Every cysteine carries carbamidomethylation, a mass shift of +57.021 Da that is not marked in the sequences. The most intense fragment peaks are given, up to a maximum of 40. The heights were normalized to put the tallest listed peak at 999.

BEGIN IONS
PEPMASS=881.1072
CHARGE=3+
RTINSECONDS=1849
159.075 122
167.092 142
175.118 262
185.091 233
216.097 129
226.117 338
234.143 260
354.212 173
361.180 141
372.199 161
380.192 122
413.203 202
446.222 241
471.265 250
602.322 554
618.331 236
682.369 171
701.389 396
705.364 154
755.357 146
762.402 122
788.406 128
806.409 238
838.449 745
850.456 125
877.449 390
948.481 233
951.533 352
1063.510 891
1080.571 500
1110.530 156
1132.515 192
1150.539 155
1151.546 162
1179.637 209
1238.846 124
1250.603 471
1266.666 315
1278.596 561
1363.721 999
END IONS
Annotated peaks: y1 (175.118), y3 (361.180), y5 (602.322), y6 (701.389), y7 (838.449), y8 (951.533), y9 (1080.571), y10 (1179.637), y11 (1266.666), y12 (1363.721), y12++ (682.369), b4 (471.265), b5 (618.331), b6 (705.364), b7 (806.409), b8 (877.449), b9 (948.481), b10 (1063.510), b11 (1150.539), b12 (1278.596), b2-H2O (226.117), b7-H2O (788.406), b11-H2O (1132.515), a12 (1250.603), internal PS (185.091), internal SQ (216.097), internal EIH (380.192), internal PSVE (413.203), b11 isotope (1151.546)
Best match: [+27.9949]-KSQVFSTAADSQPSVEIHVLQGER
Confidence: medium
Alternative assignments: KS[+27.9949]QVFSTAADSQPSVEIHVLQGER, very low
Protein match: Chaperone protein DnaK (dnaK, A5FGL1); Residues: 416-439; Protein's organism: Flavobacterium johnsoniae; Precursor neutral mass: 2640.300 Da

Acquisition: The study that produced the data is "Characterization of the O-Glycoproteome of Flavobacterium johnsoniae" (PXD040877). The sample derives from Flavobacterium johnsoniae UW101. The sample: strain: UW101; material: soluble fraction; extract: SDS-PAGE gel bands, trypsin digest. Protein cleavage by trypsin. Acquisition was done on Orbitrap Fusion Lumos.